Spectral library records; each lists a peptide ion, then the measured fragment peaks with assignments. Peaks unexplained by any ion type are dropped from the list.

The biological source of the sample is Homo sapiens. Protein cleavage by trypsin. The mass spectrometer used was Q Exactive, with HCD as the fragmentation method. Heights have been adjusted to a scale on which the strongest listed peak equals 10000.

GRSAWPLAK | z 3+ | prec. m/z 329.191
129.102 [10000] "y1-H2O+"
218.150 [9092] "y2+"
147.113 [8438] "y1+"
130.086 [5674] "y1-NH3+"
214.647 [5063] "y4++"
331.233 [3018] "y3+"
558.277 [2361] "b5+"
200.139 [1857] "y2-H2O+"
541.252 [1287] "b5-NH3+"
428.289 [1274] "y4+"
201.123 [1090] "y2-NH3+"
Certainty: 98%

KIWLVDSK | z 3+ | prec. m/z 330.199
129.102 [10000] "y1-H2O+"
234.145 [6509] "y2+"
147.113 [4265] "y1+"
349.171 [3547] "y3+"
130.086 [3486] "y1-NH3+"
541.349 [1595] "b4+"
448.239 [1465] "y4+"
216.134 [1243] "y2-H2O+"
513.352 [930] "a4+"
242.186 [816] "b2+"
159.091 [713] "immonium W"
428.266 [579] "b3+"
Certainty: 99%

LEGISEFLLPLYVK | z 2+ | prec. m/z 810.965
120.081 [10000] "immonium F"
300.155 [8418] "b3+"
619.383 [8320] "y5+"
129.102 [8149] "y1-H2O+"
136.076 [7227] "immonium Y"
243.134 [5894] "b2+"
215.139 [4792] "a2+"
1208.691 [3696] "y10+"
143.118 [3118] "GI-CO internal"
732.468 [2318] "y6+"
201.123 [2236] "IS internal"
374.207 [1833] "PLY internal"
147.113 [1757] "y1+"
845.554 [1696] "y7+"
183.149 [1610] "LP-CO internal"
1378.793 [1544] "y12+"
211.144 [1523] "LP internal"
409.244 [1377] "y3+"
171.113 [1226] "GI internal"
364.152 [1140] "SEF internal"
130.086 [1003] "y1-NH3+"
217.082 [995] "SE internal"
1121.652 [992] "y9+"
246.181 [937] "y2+"
Certainty: 99%

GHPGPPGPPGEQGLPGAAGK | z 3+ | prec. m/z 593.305
500.283 [10000] "y6+"
600.288 [6607] "b7+"
406.208 [4052] "PGPPG internal"
129.102 [3772] "y1-H2O+"
195.088 [2905] "b2+"
670.387 [2739] "y8+"
1081.562 [2609] "y12+"
349.174 [2343] "b8++"
147.113 [2227] "y1+"
110.072 [1859] "immonium H"
250.645 [1731] "y6++"
155.081 [1495] "PG internal"
589.812 [1482] "y13++"
204.134 [1292] "y2+"
130.086 [1240] "y1-NH3+"
275.171 [1192] "y3+"
226.118 [1167] "PGA internal"
297.155 [1149] "PGAA internal"
781.418 [1100] "y9-NH3+"
284.123 [1054] "PGE internal"
798.447 [1035] "y9+"
167.093 [1005] "a2+"
583.272 [979] "b13++"
697.339 [970] "b8+"
300.647 [940] "b7++"
403.231 [880] "y5+"
446.214 [849] "b5+"
Certainty: 99%

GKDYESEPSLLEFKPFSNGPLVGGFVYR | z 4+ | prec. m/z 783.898
698.358 [10000] "y6+"
797.426 [3455] "y7+"
641.337 [2185] "y5+"
129.102 [1897] "VG-CO internal"
809.325 [1305] "b7+"
1063.502 [1293] "b19++"
1106.494 [1157] "b10+"
120.080 [1055] "immonium F"
183.148 [961] "PL-CO internal"
136.075 [925] "immonium Y"
175.118 [850] "y1+"
910.508 [821] "y8+"
1054.996 [786] "b19-NH3++"
211.143 [673] "PL internal"
504.285 [557] "y9++"
1007.564 [518] "y9+"
437.248 [512] "y3+"
993.406 [477] "b9+"
1054.503 [442] "b19-H2O++"
186.123 [441] "b2+"
584.316 [437] "y4+"
1168.569 [417] "b21++"
1219.576 [409] "b11+"
593.251 [375] "b5+"
155.081 [364] "GP internal"
975.393 [354] "b9-H2O+"
338.179 [354] "y2+"
1509.772 [349] "y14+"
276.169 [344] "FK internal"
321.153 [335] "y2-NH3+"
1348.622 [328] "b12+"
1495.685 [325] "b13+"
544.743 [321] "b10-H2O++"
1160.057 [301] "b21-NH3++"
157.096 [291] "VG internal"
243.132 [289] "LE internal"
Certainty: 99%

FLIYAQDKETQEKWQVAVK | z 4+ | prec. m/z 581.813
120.081 [10000] "immonium F"
233.164 [4607] "a2+"
136.076 [3186] "immonium Y"
129.102 [2314] "y1-H2O+"
249.159 [2131] "IY-CO internal"
261.159 [1682] "b2+"
894.467 [1338] "y15++"
147.113 [1163] "y1+"
651.001 [1073] "y16+++"
130.086 [870] "y1-NH3+"
199.180 [864] "LI-CO internal"
277.154 [842] "IY internal"
975.998 [821] "y16++"
689.031 [762] "y17+++ 13C"
159.092 [749] "immonium W"
730.427 [633] "y6+"
596.981 [578] "y15+++ 13C"
688.696 [446] "y17+++"
794.918 [443] "y13++"
789.400 [427] "b13-NH3++"
246.181 [422] "y2+"
596.648 [416] "y15+++"
850.438 [391] "y14-NH3++"
858.944 [370] "y14++"
317.219 [357] "y3+"
227.175 [329] "LI internal"
Certainty: 99%